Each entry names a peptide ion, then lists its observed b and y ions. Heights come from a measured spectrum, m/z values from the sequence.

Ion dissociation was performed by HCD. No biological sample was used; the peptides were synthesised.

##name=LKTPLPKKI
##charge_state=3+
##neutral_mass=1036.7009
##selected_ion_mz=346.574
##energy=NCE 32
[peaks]
1. 485.345,1000 (y4)
2. 260.197,780 (y2)
3. 388.292,230 (y3)
4. 695.481,230 (y6)
5. 243.176,210 (y4++)
6. 242.186,200 (b2)
7. 343.234,200 (b3)
8. 348.244,200 (y6++)
9. 440.287,130 (b4)
10. 598.429,120 (y5)
11. 398.768,100 (y7++)
12. 132.102,80 (y1)
13. 796.529,50 (y7)
14. 389.763,30 (b7++)
15. 220.647,20 (b4++)
16. 299.718,20 (y5++)
17. 453.810,20 (b8++)
18. 462.816,20 (y8++)
19. 778.519,20 (b7)

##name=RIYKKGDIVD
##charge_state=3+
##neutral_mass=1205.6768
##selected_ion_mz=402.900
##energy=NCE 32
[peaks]
1. 431.251,1000 (b7++)
2. 487.793,759 (b8++)
3. 134.045,552 (y1)
4. 861.494,241 (b7)
5. 561.351,230 (b4)
6. 373.737,149 (b6++)
7. 345.227,138 (b5++)
8. 689.446,138 (b5)
9. 433.256,103 (b3)
10. 270.192,92 (b2)
11. 746.467,69 (b6)
12. 537.327,57 (b9++)
13. 233.113,46 (y2)

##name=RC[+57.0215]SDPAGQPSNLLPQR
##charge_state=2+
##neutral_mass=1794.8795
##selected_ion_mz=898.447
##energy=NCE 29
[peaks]
1. 519.198,1000 (b4)
2. 1277.696,820 (y12)
3. 1396.664,90 (b13)
4. 400.230,50 (y3)
5. 175.119,40 (y1)
6. 872.368,40 (b8)
7. 924.526,30 (y8)
8. 1639.786,30 (y15)
9. 642.294,20 (b12++)
10. 1621.775,20 (b15)
11. 1109.606,10 (y10)
12. 1283.580,10 (b12)

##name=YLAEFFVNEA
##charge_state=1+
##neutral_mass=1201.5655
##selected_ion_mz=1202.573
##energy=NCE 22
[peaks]
1. 1113.525,1000 (b9)
2. 870.440,930 (b7)
3. 771.371,640 (b6)
4. 984.483,310 (b8)
5. 579.277,270 (y5)
6. 726.346,260 (y6)
7. 624.303,240 (b5)
8. 855.388,100 (y7)
9. 926.425,100 (y8)
10. 477.234,90 (b4)
11. 333.140,50 (y3)
12. 432.209,50 (y4)
13. 277.155,20 (b2)
14. 348.192,20 (b3)

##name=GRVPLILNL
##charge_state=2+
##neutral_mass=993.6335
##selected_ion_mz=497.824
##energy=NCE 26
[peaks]
1. 636.419,1000 (b6)
2. 749.503,790 (b7)
3. 246.145,380 (y2)
4. 523.335,250 (b5)
5. 863.546,210 (b8)
6. 375.255,140 (b7++)
7. 359.229,100 (y3)
8. 318.713,90 (b6++)
9. 432.277,90 (b8++)
10. 132.102,80 (y1)
11. 313.198,40 (b3)
12. 682.450,20 (y6)
13. 214.130,10 (b2)
14. 262.171,10 (b5++)
15. 472.313,10 (y4)

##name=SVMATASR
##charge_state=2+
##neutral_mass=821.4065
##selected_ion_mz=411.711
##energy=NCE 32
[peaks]
1. 636.313,1000 (y6)
2. 505.273,540 (y5)
3. 434.236,320 (y4)
4. 187.108,290 (b2)
5. 175.119,90 (y1)
6. 333.188,70 (y3)
7. 318.148,40 (b3)
8. 262.151,30 (y2)

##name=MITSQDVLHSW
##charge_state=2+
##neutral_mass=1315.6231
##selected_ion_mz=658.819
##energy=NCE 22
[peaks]
1. 1072.506,1000 (y9)
2. 245.132,450 (b2)
3. 971.458,260 (y8)
4. 536.757,240 (y9++)
5. 205.097,160 (y1)
6. 346.180,160 (b3)
7. 756.367,120 (y6)
8. 884.426,120 (y7)
9. 429.188,110 (y3)
10. 641.341,110 (y5)
11. 542.272,90 (y4)
12. 292.129,80 (y2)
13. 1025.508,80 (b9)
14. 556.774,70 (b10++)
15. 1112.541,70 (b10)
16. 593.299,60 (y10++)
17. 561.270,40 (b5)
18. 775.365,40 (b7)
19. 1185.590,40 (y10)
20. 676.297,30 (b6)
21. 433.212,20 (b4)
22. 513.258,20 (b9++)
23. 888.450,20 (b8)
24. 486.233,10 (y8++)

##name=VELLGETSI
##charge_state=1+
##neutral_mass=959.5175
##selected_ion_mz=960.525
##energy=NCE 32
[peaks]
1. 342.202,1000 (b3)
2. 229.118,960 (b2)
3. 320.182,130 (y3)
4. 219.134,100 (y2)
5. 641.350,100 (b6)
6. 455.286,90 (b4)
7. 619.330,90 (y6)
8. 512.308,70 (b5)
9. 506.246,50 (y5)
10. 732.414,50 (y7)
11. 742.398,40 (b7)
12. 132.102,20 (y1)
13. 449.224,20 (y4)
14. 829.430,10 (b8)